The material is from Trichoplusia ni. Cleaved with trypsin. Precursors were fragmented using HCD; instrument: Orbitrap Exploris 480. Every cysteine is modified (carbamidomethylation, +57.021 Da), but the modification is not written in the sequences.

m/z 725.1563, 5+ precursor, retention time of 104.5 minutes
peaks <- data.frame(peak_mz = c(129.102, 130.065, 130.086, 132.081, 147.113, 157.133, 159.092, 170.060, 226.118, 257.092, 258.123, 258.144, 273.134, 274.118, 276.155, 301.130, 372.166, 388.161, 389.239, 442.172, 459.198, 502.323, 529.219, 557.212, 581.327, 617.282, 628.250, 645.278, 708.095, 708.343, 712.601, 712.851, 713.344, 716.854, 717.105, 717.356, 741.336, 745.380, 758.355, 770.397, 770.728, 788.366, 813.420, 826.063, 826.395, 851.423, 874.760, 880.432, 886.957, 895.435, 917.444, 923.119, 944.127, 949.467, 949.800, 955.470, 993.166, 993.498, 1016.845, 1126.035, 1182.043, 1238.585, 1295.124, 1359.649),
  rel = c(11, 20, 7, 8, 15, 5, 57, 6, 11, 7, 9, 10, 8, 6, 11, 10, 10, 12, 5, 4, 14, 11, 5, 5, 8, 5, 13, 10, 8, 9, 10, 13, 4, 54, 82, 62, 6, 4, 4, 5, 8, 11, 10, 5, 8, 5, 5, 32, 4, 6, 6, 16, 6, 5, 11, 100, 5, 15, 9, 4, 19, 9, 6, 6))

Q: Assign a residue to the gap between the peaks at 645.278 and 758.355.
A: The separation is 113.077, consistent with leucine or isoleucine (L/I) at residue mass 113.084.

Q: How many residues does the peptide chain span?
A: 30 residues long.

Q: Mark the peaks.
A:
129.102 → y1-H2O
130.086 → y1-NH3
147.113 → y1
159.092 → immonium W
226.118 → internal PQ
258.123 → internal WA
258.144 → y2-H2O
273.134 → internal NW-CO
274.118 → b2
276.155 → y2
301.130 → internal NW
372.166 → internal NWA
388.161 → b3
389.239 → y3
459.198 → internal SNWA
502.323 → y4
557.212 → b4-NH3
581.327 → y10++
617.282 → b15+++
628.250 → b5-NH3
645.278 → b5
741.336 → b6-NH3
758.355 → b6
770.397 → y19+++
770.728 → y19+++ isotope
813.420 → y14++
851.423 → y21+++
880.432 → y22+++
886.957 → y15++
923.119 → y23+++
955.470 → y24+++
993.166 → y25+++
993.498 → y25+++ isotope
1016.845 → y26+++

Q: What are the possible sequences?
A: WSNWAIPQSNEGRHWFSYVDRSVTTDLLEK
Certainty: 0.99

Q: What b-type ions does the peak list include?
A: b2, b3, b5, b6 and b15.

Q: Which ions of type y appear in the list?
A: y1, y2, y3, y4, y10, y14, y15, y19, y21, y22, y23, y24, y25 and y26.

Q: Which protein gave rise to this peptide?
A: Cyclin-T-like (LOC113504303, A0A7E5WQB7), residues 203 to 232.

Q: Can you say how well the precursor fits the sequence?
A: Calc. m/z 725.1560, error +0.4 ppm.